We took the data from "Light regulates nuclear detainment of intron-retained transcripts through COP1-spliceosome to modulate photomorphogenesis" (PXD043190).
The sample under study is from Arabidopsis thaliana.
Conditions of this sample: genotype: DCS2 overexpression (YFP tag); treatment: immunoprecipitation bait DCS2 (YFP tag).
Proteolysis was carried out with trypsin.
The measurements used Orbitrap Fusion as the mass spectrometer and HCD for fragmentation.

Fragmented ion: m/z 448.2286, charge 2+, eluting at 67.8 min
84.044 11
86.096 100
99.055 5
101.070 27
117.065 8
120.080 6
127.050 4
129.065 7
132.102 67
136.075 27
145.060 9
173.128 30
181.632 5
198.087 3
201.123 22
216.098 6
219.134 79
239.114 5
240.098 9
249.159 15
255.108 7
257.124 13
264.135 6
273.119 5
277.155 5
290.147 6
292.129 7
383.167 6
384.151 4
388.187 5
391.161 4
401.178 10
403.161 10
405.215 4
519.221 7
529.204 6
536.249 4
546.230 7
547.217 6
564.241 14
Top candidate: GSQQYISL
Match probability: 0.99
Molecular formula: C39H62N10O14
Error: -2.3 ppm
Share of listed intensity explained: 82%
Cleavages seen: 6 of 7
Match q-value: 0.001
Neutral mass: 894.443 Da
Specificity: one end was not made by the enzyme
Order taken from the database: G1-S2
Peak annotations:
84.044 11 imm Q-NH3
86.096 100 imm L/I
99.055 5 none
101.070 27 imm Q
117.065 8 a_2
120.080 6 none
127.050 4 b_2-H2O
129.065 7 none
132.102 67 y_1
136.075 27 imm Y
145.060 9 b_2
173.128 30 none
181.632 5 none
198.087 3 internal SQ-H2O
201.123 22 y_2-H2O
216.098 6 internal SQ
219.134 79 y_2
239.114 5 none
240.098 9 none
249.159 15 internal YI-CO
255.108 7 b_3-H2O
257.124 13 internal QQ
264.135 6 internal QY-CO
273.119 5 b_3
277.155 5 internal YI
290.147 6 none
292.129 7 internal QY
383.167 6 b_4-H2O
384.151 4 b_4-NH3
388.187 5 none
391.161 4 none
401.178 10 b_4
403.161 10 none
405.215 4 internal QYI
519.221 7 none
529.204 6 none
536.249 4 a_5
546.230 7 b_5-H2O
547.217 6 b_5-NH3
564.241 14 b_5